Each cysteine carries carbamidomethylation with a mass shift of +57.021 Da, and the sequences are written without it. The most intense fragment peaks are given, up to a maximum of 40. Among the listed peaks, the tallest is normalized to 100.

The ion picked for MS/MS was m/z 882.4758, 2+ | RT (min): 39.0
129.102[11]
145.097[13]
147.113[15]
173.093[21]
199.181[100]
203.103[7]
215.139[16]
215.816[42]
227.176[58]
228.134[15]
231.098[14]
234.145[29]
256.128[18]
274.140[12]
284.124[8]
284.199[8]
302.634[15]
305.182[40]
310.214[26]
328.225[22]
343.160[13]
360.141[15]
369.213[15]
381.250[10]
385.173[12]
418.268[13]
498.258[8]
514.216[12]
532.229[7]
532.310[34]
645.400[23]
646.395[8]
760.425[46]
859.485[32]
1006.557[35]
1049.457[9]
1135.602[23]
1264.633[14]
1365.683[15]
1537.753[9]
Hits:
1) IITATEEFVDINIASK | 99%
Modified residues: none; Calculated mass: 1762.9353 Da; Error: +1.0 ppm; Bond coverage: 14 of 15; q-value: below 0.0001; Measured neutral mass: 1762.937 Da
Annotated peaks: [(129.10, "y1-18"), (145.10, "int TA-28"), (147.11, "y1"), (173.09, "int TA"), (199.18, "a2"), (203.10, "int TE-28"), (215.14, "int IT"), (227.18, "b2"), (228.13, "int IN"), (231.10, "int TE"), (234.15, "y2"), (256.13, "int TAT-18"), (274.14, "int TAT"), (305.18, "y3"), (310.21, "b3-18"), (328.23, "b3"), (343.16, "int DIN"), (360.14, "int TEE"), (381.25, "b4-18"), (418.27, "y4"), (532.31, "y5"), (645.40, "y6"), (760.43, "y7"), (859.49, "y8"), (1006.56, "y9"), (1135.60, "y10"), (1264.63, "y11"), (1365.68, "y12"), (1537.75, "y14")]

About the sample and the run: The sample derives from Echinococcus multilocularis. Conditions of this sample: material: metacestode vesicle tissue; method: nanoLC C18, Q Exactive, data-dependent label-free. The proteins were cleaved with trypsin. Fragmentation mode: HCD.